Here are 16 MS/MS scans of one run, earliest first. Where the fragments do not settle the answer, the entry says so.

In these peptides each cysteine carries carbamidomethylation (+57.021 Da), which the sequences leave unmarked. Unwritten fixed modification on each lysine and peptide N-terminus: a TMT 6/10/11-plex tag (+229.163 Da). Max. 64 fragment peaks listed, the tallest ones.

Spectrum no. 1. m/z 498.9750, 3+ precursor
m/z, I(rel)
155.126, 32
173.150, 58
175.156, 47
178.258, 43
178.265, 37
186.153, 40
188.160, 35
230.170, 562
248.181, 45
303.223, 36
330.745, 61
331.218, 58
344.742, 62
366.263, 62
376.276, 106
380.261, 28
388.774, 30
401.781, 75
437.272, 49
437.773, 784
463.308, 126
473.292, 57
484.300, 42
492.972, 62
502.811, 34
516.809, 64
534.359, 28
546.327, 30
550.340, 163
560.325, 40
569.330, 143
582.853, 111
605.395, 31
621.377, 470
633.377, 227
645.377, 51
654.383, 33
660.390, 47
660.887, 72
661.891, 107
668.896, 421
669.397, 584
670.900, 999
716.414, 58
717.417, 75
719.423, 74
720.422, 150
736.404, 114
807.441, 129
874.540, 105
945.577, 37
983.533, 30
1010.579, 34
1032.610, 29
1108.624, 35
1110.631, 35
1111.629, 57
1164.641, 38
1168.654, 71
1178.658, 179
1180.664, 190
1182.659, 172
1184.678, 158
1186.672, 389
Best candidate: TKADASSK
Confidence: 99%
Theoretical neutral mass: 1493.9022 Da | Mass error: +0.7 ppm | Share of listed intensity explained: 38% | Stretches of unproven order: none
Assignments:
  230.170 tag ion
  303.223 a1
  331.218 b1
  344.742 b2 2+
  376.276 y1
  380.261 b3 2+
  437.773 b4 2+
  463.308 y2
  473.292 b5 2+
  492.972 precursor-H2O 3+
  516.809 b6 2+
  550.340 y3
  560.325 b7 2+
  582.853 y7 2+
  621.377 y4
  736.404 y5
  807.441 y6
  874.540 b4
  945.577 b5
  1032.610 b6

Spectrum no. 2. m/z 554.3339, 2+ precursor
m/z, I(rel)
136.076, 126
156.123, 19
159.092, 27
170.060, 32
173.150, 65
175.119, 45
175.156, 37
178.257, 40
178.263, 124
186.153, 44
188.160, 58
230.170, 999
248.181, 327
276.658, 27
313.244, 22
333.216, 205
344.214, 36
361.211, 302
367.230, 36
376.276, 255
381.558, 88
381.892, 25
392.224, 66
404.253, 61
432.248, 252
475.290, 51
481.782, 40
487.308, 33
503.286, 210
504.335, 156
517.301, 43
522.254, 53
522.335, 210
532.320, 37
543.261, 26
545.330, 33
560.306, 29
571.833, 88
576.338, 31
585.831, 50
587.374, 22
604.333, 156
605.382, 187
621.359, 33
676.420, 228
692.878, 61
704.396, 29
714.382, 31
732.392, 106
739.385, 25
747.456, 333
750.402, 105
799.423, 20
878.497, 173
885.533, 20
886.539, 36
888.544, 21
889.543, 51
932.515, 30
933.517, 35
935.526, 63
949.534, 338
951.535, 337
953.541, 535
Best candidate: MSVGAGK
Confidence: 55%
Close rivals: something unlisted [45%]
Assignments:
  230.170 tag ion
  333.216 a1
  361.211 b1
  376.276 y1
  487.308 y3-NH3
  504.335 y3
  545.330 precursor-H2O 2+
  576.338 a4
  604.333 b4
  704.396 a6
  714.382 b6-H2O
  732.392 b6
  747.456 y6

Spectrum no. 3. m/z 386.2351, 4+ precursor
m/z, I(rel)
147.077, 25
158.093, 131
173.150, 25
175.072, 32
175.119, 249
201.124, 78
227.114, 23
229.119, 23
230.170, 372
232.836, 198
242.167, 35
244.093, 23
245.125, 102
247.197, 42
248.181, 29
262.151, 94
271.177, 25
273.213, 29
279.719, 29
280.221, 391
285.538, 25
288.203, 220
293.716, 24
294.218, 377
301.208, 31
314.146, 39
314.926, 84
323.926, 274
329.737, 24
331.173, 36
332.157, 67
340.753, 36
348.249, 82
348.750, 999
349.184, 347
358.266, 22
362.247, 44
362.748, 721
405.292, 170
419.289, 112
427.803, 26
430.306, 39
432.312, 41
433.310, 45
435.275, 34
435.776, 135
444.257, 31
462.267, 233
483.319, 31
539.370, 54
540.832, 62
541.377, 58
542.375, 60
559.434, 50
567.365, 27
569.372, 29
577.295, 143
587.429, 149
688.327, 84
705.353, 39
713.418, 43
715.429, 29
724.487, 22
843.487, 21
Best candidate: KHLQDLSSR
Confidence: 99%
Theoretical neutral mass: 1540.9091 Da | Mass error: +1.4 ppm | Share of listed intensity explained: 51% | Stretches of unproven order: none
Assignments:
  147.077 int(SS-CO)
  158.093 y1-NH3
  175.072 int(SS)
  175.119 y1
  201.124 int(LS)
  229.119 int(DL)
  230.170 tag ion
  242.167 b2 3+
  244.093 int(QD)
  245.125 y2-NH3
  262.151 y2
  294.218 b1 2+
  331.173 y3-H2O
  332.157 y3-NH3
  349.184 y3
  362.748 b2 2+
  419.289 b3 2+
  444.257 y4-H2O
  462.267 y4
  483.319 b4 2+
  540.832 b5 2+
  559.434 a1
  577.295 y5
  587.429 b1
  688.327 y6-NH3
  705.353 y6
  724.487 b2

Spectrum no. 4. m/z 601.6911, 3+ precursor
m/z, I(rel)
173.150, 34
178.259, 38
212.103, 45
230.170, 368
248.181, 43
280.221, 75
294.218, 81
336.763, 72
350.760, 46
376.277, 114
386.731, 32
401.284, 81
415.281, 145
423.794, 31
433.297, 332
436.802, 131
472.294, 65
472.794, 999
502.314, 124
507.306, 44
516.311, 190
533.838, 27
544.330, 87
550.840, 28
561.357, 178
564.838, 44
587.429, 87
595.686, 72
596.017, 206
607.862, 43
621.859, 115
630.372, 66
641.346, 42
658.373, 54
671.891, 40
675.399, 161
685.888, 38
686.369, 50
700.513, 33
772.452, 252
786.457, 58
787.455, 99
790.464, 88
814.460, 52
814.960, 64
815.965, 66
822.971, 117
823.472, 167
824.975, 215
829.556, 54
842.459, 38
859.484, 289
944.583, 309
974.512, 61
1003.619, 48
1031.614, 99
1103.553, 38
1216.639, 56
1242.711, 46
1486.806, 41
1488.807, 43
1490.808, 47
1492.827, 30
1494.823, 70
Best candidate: KLEDSPNQGK
Confidence: 99%
Theoretical neutral mass: 1802.0506 Da | Mass error: +0.5 ppm | Share of listed intensity explained: 69% | Stretches of unproven order: none
Assignments:
  212.103 int(PN)
  230.170 tag ion
  294.218 b1 2+
  350.760 b2 2+
  376.277 y1
  386.731 y5 2+
  415.281 b3 2+
  433.297 y2
  472.794 b4 2+
  507.306 b5-H2O 2+
  516.311 b5 2+
  544.330 y3-NH3
  561.357 y3
  564.838 b6 2+
  587.429 b1
  595.686 precursor-H2O 3+
  596.017 precursor-NH3 3+
  621.859 b7 2+
  658.373 y4-NH3
  675.399 y4
  685.888 b8 2+
  700.513 b2
  772.452 y5
  829.556 b3
  842.459 y6-NH3
  859.484 y6
  944.583 b4
  974.512 y7
  1003.619 a5
  1031.614 b5
  1103.553 y8
  1216.639 y9
  1242.711 b7

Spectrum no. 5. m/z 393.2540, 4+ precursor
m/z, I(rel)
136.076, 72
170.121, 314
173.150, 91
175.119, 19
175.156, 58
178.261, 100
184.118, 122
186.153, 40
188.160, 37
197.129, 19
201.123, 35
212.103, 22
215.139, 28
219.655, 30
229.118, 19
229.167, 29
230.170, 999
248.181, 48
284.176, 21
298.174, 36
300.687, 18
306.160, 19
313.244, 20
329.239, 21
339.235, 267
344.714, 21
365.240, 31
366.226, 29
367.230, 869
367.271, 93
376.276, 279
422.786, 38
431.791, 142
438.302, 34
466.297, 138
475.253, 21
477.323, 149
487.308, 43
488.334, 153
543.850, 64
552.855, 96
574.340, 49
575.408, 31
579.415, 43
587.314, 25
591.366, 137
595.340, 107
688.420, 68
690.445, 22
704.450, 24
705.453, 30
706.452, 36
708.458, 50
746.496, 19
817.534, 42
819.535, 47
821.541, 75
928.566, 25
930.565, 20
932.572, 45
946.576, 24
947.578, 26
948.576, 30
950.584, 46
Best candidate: HVELEKK
Confidence: 99%
Theoretical neutral mass: 1568.9859 Da | Mass error: +0.7 ppm | Share of listed intensity explained: 62% | Stretches of unproven order: none
Assignments:
  184.118 b1 2+
  201.123 int(VE-CO)
  229.118 int(VE)
  230.170 tag ion
  298.174 b3 2+
  339.235 a1
  367.230 b1
  367.271 y2 2+
  376.276 y1
  422.786 y3-H2O 2+
  431.791 y3 2+
  438.302 a2
  466.297 b2
  487.308 int(EK)
  488.334 y4 2+
  543.850 y5-H2O 2+
  552.855 y5 2+
  595.340 b3

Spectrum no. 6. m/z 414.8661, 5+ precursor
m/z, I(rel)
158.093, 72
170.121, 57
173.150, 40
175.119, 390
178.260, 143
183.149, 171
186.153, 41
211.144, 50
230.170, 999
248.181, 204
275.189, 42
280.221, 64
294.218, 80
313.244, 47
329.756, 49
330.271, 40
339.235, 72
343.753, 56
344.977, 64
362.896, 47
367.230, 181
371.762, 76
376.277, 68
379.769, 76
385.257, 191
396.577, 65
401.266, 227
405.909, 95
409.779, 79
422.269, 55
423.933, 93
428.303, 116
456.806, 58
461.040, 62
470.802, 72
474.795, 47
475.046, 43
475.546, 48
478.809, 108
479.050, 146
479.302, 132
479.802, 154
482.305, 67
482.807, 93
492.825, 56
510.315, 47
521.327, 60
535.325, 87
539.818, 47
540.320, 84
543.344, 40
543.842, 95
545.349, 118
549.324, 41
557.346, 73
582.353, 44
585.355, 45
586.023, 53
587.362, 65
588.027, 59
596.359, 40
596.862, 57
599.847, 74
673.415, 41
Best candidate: KVDREELKPIR
Confidence: 99%
Theoretical neutral mass: 2069.2929 Da | Mass error: +0.6 ppm | Share of listed intensity explained: 46% | Stretches of unproven order: P9-I10
Assignments:
  158.093 y1-NH3
  175.119 y1
  230.170 tag ion
  294.218 b1 2+
  343.753 b2 2+
  362.896 b5 3+
  371.762 y4 2+
  385.257 y3
  401.266 b3 2+
  405.909 b6 3+
  423.933 y8 3+
  428.303 y5 2+
  470.802 b4-NH3 2+
  492.825 y6 2+
  535.325 b5-NH3 2+
  543.842 b5 2+
  557.346 y7 2+
  599.847 b6-NH3 2+

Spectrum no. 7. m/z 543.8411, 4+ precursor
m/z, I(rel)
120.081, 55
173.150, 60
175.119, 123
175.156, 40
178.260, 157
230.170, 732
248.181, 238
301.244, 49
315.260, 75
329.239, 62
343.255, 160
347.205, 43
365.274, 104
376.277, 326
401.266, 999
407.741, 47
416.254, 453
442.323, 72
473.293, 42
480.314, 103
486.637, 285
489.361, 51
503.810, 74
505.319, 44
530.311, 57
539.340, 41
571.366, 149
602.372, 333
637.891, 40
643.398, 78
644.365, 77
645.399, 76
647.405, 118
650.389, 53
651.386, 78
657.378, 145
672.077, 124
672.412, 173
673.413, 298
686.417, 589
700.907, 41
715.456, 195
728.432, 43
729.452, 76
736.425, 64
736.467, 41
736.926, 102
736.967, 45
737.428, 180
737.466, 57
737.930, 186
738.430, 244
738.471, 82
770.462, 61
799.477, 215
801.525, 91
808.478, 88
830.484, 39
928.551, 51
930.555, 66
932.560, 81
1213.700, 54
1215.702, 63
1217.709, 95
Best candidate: VKDPSKDLPEK
Confidence: 99%
Theoretical neutral mass: 2171.3337 Da | Mass error: +0.7 ppm | Share of listed intensity explained: 48% | Stretches of unproven order: K2-D3, S5-K6
Assignments:
  230.170 tag ion
  301.244 a1
  329.239 b1
  376.277 y1
  401.266 b3 2+
  486.637 b7 3+
  505.319 y2
  539.340 precursor-H2O 4+
  602.372 y3
  637.891 y7 2+
  657.378 int(KDPS)
  673.413 int(SKDL)
  686.417 y8 2+
  715.456 y4
  729.452 b7 2+
  770.462 int(PSKDL)
  801.525 b3
  830.484 y5

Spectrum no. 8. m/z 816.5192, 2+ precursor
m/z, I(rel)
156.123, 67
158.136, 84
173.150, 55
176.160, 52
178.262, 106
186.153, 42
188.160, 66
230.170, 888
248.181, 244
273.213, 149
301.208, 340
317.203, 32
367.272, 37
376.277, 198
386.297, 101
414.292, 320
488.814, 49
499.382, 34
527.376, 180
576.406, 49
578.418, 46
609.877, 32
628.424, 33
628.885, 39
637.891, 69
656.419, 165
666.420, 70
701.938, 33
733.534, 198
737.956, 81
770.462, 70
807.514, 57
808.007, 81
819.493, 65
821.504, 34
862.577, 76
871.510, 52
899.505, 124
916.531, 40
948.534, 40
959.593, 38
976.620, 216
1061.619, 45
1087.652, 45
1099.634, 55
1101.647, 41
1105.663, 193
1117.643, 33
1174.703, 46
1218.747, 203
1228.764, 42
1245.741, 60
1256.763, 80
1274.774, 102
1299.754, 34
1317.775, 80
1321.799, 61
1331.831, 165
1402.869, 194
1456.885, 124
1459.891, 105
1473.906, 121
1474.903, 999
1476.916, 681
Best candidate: ALLENEKK
Confidence: 99%
Theoretical neutral mass: 1631.0226 Da | Mass error: +0.7 ppm | Share of listed intensity explained: 51% | Stretches of unproven order: none
Assignments:
  230.170 tag ion
  273.213 a1
  301.208 b1
  376.277 y1
  386.297 a2
  414.292 b2
  488.814 y4 2+
  499.382 a3
  527.376 b3
  609.877 y6 2+
  628.424 a4
  628.885 b7 2+
  656.419 b4
  666.420 y7 2+
  733.534 y2
  770.462 b5
  807.514 precursor-H2O 2+
  808.007 precursor-NH3 2+
  862.577 y3
  871.510 a6
  899.505 b6
  959.593 y4-NH3
  976.620 y4
  1087.652 y5-H2O
  1105.663 y5
  1218.747 y6
  1228.764 a7
  1256.763 b7
  1331.831 y7

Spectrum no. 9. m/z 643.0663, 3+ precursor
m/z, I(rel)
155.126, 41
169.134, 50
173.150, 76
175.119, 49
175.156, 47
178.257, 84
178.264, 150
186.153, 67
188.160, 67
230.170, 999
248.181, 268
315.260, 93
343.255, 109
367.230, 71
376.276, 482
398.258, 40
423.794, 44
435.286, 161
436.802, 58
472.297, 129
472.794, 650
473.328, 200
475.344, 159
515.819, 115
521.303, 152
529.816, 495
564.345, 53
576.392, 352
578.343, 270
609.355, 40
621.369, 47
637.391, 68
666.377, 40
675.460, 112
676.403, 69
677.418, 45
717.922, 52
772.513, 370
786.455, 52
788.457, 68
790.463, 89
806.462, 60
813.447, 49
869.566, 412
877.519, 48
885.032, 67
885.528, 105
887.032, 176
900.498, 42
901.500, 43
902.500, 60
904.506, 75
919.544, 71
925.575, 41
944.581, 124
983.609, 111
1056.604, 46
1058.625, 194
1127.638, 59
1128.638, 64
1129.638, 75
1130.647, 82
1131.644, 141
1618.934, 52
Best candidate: LEKDNPPVTVK
Confidence: 99%
Theoretical neutral mass: 1926.1758 Da | Mass error: +0.6 ppm | Share of listed intensity explained: 63% | Stretches of unproven order: K3-D4
Assignments:
  230.170 tag ion
  315.260 a1
  343.255 b1
  376.276 y1
  435.286 y6 2+
  472.297 b2
  472.794 b4 2+
  475.344 y2
  521.303 b5-NH3 2+
  529.816 b5 2+
  576.392 y3
  578.343 b6 2+
  637.391 precursor-NH3 3+
  675.460 y4
  676.403 b8 2+
  717.922 b9-H2O 2+
  772.513 y5
  869.566 y6
  944.581 b4
  983.609 y7
  1058.625 b5

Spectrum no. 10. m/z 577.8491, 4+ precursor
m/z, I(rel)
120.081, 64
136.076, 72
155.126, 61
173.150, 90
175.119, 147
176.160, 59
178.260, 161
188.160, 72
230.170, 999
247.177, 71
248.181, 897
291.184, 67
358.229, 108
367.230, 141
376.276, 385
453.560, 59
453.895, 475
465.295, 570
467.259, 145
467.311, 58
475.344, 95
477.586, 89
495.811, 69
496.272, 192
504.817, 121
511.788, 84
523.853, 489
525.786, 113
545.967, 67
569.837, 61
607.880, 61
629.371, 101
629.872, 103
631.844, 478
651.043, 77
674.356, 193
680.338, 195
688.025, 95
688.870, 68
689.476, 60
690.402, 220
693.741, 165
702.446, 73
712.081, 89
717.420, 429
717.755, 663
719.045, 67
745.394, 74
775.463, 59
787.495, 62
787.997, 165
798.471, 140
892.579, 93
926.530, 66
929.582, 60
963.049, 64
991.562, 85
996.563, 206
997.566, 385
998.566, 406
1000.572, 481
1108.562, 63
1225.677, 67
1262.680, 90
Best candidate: GGKLDMSDLKAEK
Confidence: 90%
Theoretical neutral mass: 2307.3643 Da | Mass error: +1.3 ppm | Share of listed intensity explained: 28% | Stretches of unproven order: G1-D5, M6-D8, K10-E12
Assignments:
  230.170 tag ion
  376.276 y1
  465.295 b5 2+
  467.311 y4 2+
  523.853 y5 2+
  631.844 b8 2+
  690.402 y8 2+
  929.582 b5
  1262.680 b8

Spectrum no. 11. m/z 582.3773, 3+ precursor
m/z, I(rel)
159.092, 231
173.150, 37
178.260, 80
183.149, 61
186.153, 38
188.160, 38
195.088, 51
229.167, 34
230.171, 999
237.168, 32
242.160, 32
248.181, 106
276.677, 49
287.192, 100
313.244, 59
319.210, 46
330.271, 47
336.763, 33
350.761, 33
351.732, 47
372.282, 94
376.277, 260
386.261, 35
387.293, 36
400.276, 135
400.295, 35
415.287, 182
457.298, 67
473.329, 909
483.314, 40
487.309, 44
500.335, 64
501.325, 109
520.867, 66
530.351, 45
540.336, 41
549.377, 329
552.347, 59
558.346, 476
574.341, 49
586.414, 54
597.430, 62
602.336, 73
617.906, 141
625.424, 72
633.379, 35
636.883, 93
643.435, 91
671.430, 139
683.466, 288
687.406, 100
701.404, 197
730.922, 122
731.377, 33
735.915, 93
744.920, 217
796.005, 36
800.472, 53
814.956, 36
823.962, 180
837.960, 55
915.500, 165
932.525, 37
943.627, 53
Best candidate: KIVAELQEK
Confidence: 90%
Theoretical neutral mass: 1744.1067 Da | Mass error: +1.9 ppm | Share of listed intensity explained: 19% | Stretches of unproven order: K1-I2, A4-E5, Q7-E8
Assignments:
  230.171 tag ion
  350.761 b2 2+
  376.277 y1
  400.295 b3 2+
  487.309 y2-H2O
  500.335 b5 2+
  633.379 y3
Apparently also in the isolation window: GITGIEDKESWHGKPLPK, charge 5, m/z 582.55; its peaks: b2 400.276, y2 473.329, b3 501.325, b4 558.346, y3 586.414, b5 671.430, y4 683.466, b6 800.472, b7 915.500

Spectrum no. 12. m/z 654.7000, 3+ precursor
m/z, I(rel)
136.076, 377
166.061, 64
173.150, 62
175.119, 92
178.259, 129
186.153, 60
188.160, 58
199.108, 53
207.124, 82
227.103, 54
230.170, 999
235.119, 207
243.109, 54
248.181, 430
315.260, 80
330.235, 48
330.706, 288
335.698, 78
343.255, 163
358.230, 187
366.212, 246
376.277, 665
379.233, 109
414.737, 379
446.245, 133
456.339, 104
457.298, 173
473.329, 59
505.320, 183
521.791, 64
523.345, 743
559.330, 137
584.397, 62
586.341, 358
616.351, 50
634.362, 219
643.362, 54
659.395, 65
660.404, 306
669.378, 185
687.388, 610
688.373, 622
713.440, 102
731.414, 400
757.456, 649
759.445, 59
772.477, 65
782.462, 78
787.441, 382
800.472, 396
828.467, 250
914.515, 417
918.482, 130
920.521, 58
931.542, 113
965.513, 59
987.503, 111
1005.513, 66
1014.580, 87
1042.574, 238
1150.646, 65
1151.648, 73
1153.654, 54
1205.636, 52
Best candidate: QVETLNQYPHFK
Confidence: 99%
Theoretical neutral mass: 1961.0776 Da | Mass error: +0.3 ppm | Share of listed intensity explained: 58% | Stretches of unproven order: none
Assignments:
  136.076 imm Y
  207.124 int(PH-CO)
  230.170 tag ion
  235.119 int(PH)
  243.109 int(NQ)
  330.235 a1
  330.706 y3 2+
  358.230 b1
  376.277 y1
  379.233 y4 2+
  457.298 b2
  523.345 y2
  586.341 b3
  659.395 a4
  660.404 y3
  669.378 b4-H2O
  687.388 b4
  757.456 y4
  772.477 a5
  782.462 b5-H2O
  800.472 b5
  914.515 b6
  920.521 y5
  1014.580 a7
  1042.574 b7
  1205.636 b8

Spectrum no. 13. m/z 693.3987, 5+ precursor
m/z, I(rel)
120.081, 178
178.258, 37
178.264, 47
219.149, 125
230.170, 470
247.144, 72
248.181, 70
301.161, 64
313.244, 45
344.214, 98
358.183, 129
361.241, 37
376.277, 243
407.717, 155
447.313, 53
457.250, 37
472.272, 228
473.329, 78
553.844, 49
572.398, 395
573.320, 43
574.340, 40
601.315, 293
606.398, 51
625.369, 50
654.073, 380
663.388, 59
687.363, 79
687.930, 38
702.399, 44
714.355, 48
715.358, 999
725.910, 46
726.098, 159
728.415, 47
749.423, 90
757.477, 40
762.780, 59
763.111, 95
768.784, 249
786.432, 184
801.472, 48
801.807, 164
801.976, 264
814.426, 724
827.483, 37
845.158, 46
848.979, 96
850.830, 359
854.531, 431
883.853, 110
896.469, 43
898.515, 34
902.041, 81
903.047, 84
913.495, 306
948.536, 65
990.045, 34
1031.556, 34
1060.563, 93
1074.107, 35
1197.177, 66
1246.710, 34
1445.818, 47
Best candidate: NQENVVFVQTDKPMYKPGQPVK
Confidence: 99%
Theoretical neutral mass: 3461.9516 Da | Mass error: +1.6 ppm | Share of listed intensity explained: 78% | Stretches of unproven order: T10-D11, P13-M14, G18-Q19, P20-V21
Assignments:
  120.081 imm F
  219.149 int(VF-CO)
  230.170 tag ion
  247.144 int(VF)
  344.214 b1
  376.277 y1
  472.272 b2
  572.398 y3
  573.320 a3
  574.340 int(TDK)
  601.315 b3
  606.398 y7 2+
  654.073 y11 3+
  687.363 a4
  687.930 y8 2+
  702.399 int(QTDK)
  715.358 b4
  726.098 y13 3+
  749.423 int(KPMY)
  757.477 y5
  768.784 y14 3+
  786.432 a5
  801.807 y15 3+
  801.976 y10 2+
  814.426 b5
  850.830 y16 3+
  854.531 y6
  883.853 y17 3+
  896.469 b6-NH3
  913.495 b6
  1060.563 b7

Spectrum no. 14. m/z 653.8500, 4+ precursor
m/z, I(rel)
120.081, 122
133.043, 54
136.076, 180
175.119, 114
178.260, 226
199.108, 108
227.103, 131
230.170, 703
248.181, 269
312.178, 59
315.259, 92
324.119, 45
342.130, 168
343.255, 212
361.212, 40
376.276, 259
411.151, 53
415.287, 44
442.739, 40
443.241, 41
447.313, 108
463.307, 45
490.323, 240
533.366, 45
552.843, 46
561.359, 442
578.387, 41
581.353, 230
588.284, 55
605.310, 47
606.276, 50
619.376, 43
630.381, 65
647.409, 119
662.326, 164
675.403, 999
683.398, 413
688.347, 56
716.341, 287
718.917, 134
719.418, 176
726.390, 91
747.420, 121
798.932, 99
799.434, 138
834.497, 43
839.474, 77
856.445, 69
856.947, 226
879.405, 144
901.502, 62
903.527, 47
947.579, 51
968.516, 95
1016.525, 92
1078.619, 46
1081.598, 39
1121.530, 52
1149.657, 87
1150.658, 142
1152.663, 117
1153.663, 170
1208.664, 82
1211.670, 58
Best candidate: IFANPEDCAGFGKGENAK
Confidence: 99%
Theoretical neutral mass: 2611.3673 Da | Mass error: +1.4 ppm | Share of listed intensity explained: 62% | Stretches of unproven order: P5-E6, G10-F11, G14-N16
Assignments:
  120.081 imm F
  133.043 imm C(cam)
  199.108 int(PE-CO)
  227.103 int(PE)
  230.170 tag ion
  315.259 a1
  324.119 int(PED-H2O)
  342.130 int(PED)
  343.255 b1
  376.276 y1
  415.287 int(GK)
  447.313 y2
  490.323 b2
  533.366 a3
  552.843 y6 2+
  561.359 b3
  581.353 y7 2+
  619.376 int(GFGK)
  647.409 a4
  675.403 b4
  683.398 y9 2+
  718.917 y10 2+
  719.418 y10 2+ M+1
  747.420 y5
  798.932 y11 2+
  799.434 y11 2+ M+1
  856.445 y12 2+
  901.502 b6
  1016.525 b7

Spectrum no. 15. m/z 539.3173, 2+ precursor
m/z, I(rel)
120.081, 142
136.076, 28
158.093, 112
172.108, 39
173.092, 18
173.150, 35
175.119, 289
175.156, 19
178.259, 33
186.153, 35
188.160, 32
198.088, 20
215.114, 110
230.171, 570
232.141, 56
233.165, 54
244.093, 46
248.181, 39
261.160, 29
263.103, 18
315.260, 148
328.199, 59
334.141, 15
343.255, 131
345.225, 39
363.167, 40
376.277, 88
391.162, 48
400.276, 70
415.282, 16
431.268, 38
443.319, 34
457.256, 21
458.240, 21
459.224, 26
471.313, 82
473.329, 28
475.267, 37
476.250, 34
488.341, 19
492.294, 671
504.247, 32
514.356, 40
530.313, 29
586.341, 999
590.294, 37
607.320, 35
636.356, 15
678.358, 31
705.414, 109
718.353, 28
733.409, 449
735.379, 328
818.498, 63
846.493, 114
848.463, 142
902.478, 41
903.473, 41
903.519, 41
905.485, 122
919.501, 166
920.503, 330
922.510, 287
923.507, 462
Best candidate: IGADFLGR
Confidence: 98%
Theoretical neutral mass: 1076.6181 Da | Mass error: +1.8 ppm | Share of listed intensity explained: 69% | Stretches of unproven order: none
Assignments:
  120.081 imm F
  158.093 y1-NH3
  175.119 y1
  215.114 y2-NH3
  230.171 tag ion
  232.141 y2
  233.165 int(FL-CO)
  244.093 int(GAD)
  261.160 int(FL)
  263.103 int(DF)
  315.260 a1
  328.199 y3-NH3
  334.141 int(ADF)
  343.255 b1
  345.225 y3
  391.162 int(GADF)
  400.276 b2
  443.319 a3
  471.313 b3
  475.267 y4-NH3
  492.294 y4
  530.313 precursor-H2O 2+
  586.341 b4
  590.294 y5-NH3
  607.320 y5
  678.358 y6
  705.414 a5
  718.353 y7-NH3
  733.409 b5
  735.379 y7
  818.498 a6
  846.493 b6
  903.519 b7

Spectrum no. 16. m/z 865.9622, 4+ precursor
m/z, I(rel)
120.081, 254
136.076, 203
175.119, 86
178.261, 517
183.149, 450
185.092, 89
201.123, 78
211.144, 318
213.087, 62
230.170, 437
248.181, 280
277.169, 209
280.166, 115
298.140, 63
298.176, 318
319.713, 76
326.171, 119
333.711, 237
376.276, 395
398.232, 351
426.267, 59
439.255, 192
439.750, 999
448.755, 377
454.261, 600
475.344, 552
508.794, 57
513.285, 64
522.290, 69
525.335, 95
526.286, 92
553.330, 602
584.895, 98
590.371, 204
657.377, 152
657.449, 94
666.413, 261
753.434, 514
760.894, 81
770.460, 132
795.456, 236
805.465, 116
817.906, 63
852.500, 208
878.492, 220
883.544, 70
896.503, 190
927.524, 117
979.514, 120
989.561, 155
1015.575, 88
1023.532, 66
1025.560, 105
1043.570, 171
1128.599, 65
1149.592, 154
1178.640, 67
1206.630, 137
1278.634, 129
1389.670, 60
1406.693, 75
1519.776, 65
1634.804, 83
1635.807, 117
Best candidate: SHVLETFYPISPIIDLQECHVYDVK
Confidence: 99%
Theoretical neutral mass: 3459.8154 Da | Mass error: +1.2 ppm | Share of listed intensity explained: 82% | Stretches of unproven order: S1-H2, P9-S11, P12-I14
Assignments:
  120.081 imm F
  136.076 imm Y
  183.149 int(PI-CO)
  185.092 int(SP)
  201.123 int(IS)
  211.144 int(PI)
  230.170 tag ion
  277.169 b3 2+
  280.166 int(PIS-H2O)
  298.176 int(PIS)
  333.711 b4 2+
  376.276 y1
  398.232 b5 2+
  426.267 a2
  439.255 int(PIID)
  439.750 b6-H2O 2+
  448.755 b6 2+
  454.261 b2
  475.344 y2
  513.285 b7-H2O 2+
  522.290 b7 2+
  525.335 a3
  553.330 b3
  590.371 y3
  666.413 b4
  753.434 y4
  795.456 b5
  817.906 y11 2+
  852.500 y5
  878.492 b6-H2O
  896.503 b6
  979.514 y14 2+
  989.561 y6
  1015.575 a7
  1025.560 b7-H2O
  1043.570 b7
  1149.592 y7
  1178.640 a8
  1206.630 b8
  1278.634 y8
  1389.670 y9-NH3
  1406.693 y9
  1519.776 y10
  1634.804 y11
  1635.807 y11 M+1
Apparently also in the isolation window: AQVEIITDGEEPAEMIQVLGPKPALK, charge 4, m/z 866.75; its peaks: b4 657.377, y4 657.449, b5 770.460, b6 883.544

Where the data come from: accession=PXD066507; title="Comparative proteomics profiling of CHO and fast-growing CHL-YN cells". This one is from Cricetulus griseus. Experimental condition: tmt channels: CHO-K1-IgG cells, CHL-YN-IgG cells, lung tissue (triplicates); fraction: 12. The protease here was trypsin. Fragment spectra were generated by HCD and measured on Orbitrap Fusion Lumos.